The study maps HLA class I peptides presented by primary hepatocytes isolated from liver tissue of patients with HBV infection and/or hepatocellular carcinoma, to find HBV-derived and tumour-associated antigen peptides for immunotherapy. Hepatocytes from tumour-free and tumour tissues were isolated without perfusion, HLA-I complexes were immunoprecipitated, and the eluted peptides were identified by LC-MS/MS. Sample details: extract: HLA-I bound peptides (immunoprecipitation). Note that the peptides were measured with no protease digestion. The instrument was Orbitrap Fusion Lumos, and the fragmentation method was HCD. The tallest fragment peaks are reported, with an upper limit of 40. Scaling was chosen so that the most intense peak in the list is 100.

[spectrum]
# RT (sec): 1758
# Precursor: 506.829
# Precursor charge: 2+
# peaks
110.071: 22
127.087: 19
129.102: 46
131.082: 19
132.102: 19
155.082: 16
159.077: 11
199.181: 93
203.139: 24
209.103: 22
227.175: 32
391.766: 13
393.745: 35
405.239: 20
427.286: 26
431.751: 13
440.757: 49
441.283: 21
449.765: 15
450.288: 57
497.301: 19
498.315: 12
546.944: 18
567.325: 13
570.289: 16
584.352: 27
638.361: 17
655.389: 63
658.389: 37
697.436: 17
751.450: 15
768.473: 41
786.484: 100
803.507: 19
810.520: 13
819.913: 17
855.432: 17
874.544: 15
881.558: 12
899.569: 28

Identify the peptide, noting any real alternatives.
* ILKKQQAAL - strong

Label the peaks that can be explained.
132.10 (y1) | 199.18 (a2) | 203.14 (y2) | 227.18 (b2) | 393.75 (y7^2) | 441.28 (b8^2) | 450.29 (y8^2) | 498.32 (p-NH3^2) | 658.39 (y6) | 786.48 (y7) | 810.52 (b7) | 881.56 (b8) | 899.57 (y8)